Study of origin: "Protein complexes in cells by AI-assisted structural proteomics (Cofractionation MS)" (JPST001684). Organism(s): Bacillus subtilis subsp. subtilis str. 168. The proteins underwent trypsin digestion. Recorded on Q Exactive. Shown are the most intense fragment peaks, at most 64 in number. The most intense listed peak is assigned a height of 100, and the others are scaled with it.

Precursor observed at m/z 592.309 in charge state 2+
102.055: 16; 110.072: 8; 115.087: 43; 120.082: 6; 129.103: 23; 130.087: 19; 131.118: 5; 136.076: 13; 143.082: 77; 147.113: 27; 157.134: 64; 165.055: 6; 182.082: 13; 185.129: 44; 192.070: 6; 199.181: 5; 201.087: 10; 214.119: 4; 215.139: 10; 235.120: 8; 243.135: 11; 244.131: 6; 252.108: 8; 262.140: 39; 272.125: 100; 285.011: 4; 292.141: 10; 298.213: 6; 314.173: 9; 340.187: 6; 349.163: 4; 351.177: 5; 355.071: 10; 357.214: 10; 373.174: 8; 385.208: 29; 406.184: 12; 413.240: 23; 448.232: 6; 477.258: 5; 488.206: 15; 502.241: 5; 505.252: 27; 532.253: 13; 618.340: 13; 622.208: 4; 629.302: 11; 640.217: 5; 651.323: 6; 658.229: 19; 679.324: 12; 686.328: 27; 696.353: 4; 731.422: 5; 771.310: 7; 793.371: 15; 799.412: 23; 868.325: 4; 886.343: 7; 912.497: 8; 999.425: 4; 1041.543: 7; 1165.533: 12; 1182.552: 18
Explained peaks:
y1: 182.082
y4: 532.253
y5: 629.302
y6: 686.328
y7: 799.412
y8: 912.497
y9: 1041.543
b2: 143.082
b3: 272.125
b4: 385.208
a2: 115.087
a3: 244.131
a4: 357.214
int GPH: 292.141
int AEL: 314.173
int PHN: 349.163
int HNV: 351.177
int GPHN: 406.184
int ELIG: 413.240
int PHNV: 448.232
imm E: 102.055
imm H: 110.072
imm Y: 136.076
Proposed peptide: AAELIGPHNVY
P(correct): 99%
Share of listed intensity explained: 48%
Bond coverage: 7 of 10
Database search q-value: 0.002
From protein: Agmatinase (speB, P70999)
Residues: 158-168
Protein's organism: Bacillus subtilis
Precursor neutral mass: 1182.603 Da
Peptide ends: one end was not made by the enzyme
Order taken from the database: H8-V10